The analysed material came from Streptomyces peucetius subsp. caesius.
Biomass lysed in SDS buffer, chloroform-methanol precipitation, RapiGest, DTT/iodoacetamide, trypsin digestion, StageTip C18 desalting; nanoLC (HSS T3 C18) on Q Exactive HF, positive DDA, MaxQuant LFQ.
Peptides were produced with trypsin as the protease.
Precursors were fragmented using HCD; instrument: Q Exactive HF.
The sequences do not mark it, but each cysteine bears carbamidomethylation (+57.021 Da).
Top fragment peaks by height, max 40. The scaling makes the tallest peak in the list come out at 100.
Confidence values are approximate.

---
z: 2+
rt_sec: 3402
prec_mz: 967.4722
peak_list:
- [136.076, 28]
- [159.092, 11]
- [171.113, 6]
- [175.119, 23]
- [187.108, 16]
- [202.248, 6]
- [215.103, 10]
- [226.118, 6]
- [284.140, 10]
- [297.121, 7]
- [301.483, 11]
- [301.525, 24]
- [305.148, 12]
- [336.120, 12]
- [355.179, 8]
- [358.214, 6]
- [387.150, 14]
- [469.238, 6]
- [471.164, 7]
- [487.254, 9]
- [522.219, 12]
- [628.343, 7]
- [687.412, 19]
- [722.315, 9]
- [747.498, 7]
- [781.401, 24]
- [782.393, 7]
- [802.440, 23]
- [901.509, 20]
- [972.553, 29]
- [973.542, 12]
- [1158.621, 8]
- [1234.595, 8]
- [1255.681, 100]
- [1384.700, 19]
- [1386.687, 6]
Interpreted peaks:
136.076 immonium Y
159.092 immonium W
171.113 int. AV
175.119 y1
187.108 a2
215.103 b2
284.140 int. PW
336.120 int. DGY
355.179 int. PWA
387.150 b4
628.343 y11^2
687.412 y6
802.440 y7
901.509 y8
972.553 y9
1158.621 y10
1255.681 y11
1384.700 y12
Candidates:
1. DVDGYEPWAVDTAQIVR - 0.99
Modified residues: none
Monoisotopic mass: 1932.9218 Da
Stretches of unproven order: D1-V2, D3-G4, T12-V16